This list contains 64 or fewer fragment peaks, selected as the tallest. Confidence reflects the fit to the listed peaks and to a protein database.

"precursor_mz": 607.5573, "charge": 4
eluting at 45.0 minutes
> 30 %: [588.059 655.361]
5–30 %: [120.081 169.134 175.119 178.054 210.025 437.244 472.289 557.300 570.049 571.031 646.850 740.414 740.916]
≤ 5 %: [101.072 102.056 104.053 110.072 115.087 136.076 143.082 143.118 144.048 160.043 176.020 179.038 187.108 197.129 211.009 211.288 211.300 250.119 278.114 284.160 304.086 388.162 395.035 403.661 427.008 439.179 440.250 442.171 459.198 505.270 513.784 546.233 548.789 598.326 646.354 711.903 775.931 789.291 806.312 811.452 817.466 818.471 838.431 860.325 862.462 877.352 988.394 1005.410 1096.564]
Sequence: NYQASME[-18.0106]AAGIPVSFGGHRPLSR (prob. 0.30); alternatively NYQAS[-18.0106]MEAAGIPVSFGGHRPLSR (prob. 0.25)
Assigned peaks for the first candidate: {"175.12": "y1", "472.29": "y4", "440.25": "y8^2", "513.78": "y9^2", "557.30": "y10^2", "655.36": "y12^2", "437.24": "y12^3", "711.90": "y13^2", "740.41": "y14^2", "775.93": "y15^2", "811.45": "y16^2", "278.11": "b2", "806.31": "b7", "877.35": "b8", "1005.41": "b10", "862.46": "y8-NH3", "505.27": "y9-NH3^2", "1096.56": "y10-NH3", "548.79": "y10-NH3^2", "598.33": "y11-NH3^2", "646.35": "y12-H2O^2", "646.85": "y12-NH3^2", "388.16": "b3-H2O", "459.20": "b4-H2O", "546.23": "b5-H2O", "789.29": "b7-NH3", "860.33": "b8-NH3", "250.12": "a2", "115.09": "int AA-CO", "143.08": "int AA", "169.13": "int PV-CO", "187.11": "int VS", "197.13": "int PV", "284.16": "int PVS", "101.07": "Imm-Q", "104.05": "Imm-M", "110.07": "Imm-H", "120.08": "Imm-F", "136.08": "Imm-Y", "740.92": "y14^2 isotope"}

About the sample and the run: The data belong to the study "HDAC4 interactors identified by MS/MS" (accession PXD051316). Origin (species): Homo sapiens. Conditions of this sample: strain: SK-LMS-1; material: cell lysate; genotype: HDAC4-GFP expression; treatment: HDAC4-GFP pull-down (GFP-Trap beads); extract: immunoprecipitate, in-gel trypsin digest; method: nano LC-MS/MS, Top20 data-dependent acquisition. The proteins had been digested by trypsin. Fragmentation by HCD.